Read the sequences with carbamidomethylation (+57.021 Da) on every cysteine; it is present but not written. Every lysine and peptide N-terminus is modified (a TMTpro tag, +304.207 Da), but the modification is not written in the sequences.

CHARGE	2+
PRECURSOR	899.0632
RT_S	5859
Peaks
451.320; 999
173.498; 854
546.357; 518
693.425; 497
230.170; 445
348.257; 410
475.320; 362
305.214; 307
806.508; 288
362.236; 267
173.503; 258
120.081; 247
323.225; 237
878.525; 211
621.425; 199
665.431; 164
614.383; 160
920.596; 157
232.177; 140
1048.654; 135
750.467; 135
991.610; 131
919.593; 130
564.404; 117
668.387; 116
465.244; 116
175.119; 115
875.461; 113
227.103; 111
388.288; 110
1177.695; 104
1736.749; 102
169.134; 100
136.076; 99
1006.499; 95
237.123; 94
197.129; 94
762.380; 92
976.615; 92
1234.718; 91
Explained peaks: 451.320 [y1] | 564.404 [y2] | 621.425 [y3] | 750.467 [y4] | 878.525 [y6] | 991.610 [y7] | 362.236 [b1] | 475.320 [b2] | 546.357 [b3] | 693.425 [b4] | 806.508 [b5] | 919.593 [b6] | 976.615 [b7] | 665.431 [a4] | 120.081 [imm. F] | 305.214 [cleaved tag]
Peptide: GLAFILGAEGIK
Chance of being right: 0.99
Other possibilities: none found
Modifications: only the fixed ones | Molecular formula: C72[13C]14H143N15[15N]4O21 | Intensity explained: 52% | Bonds covered: 11 of 11 | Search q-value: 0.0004 | Order taken from the database: none

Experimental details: Sample: Rattus norvegicus. The digesting enzyme was trypsin. The measurements used Orbitrap Fusion as the mass spectrometer and HCD for fragmentation.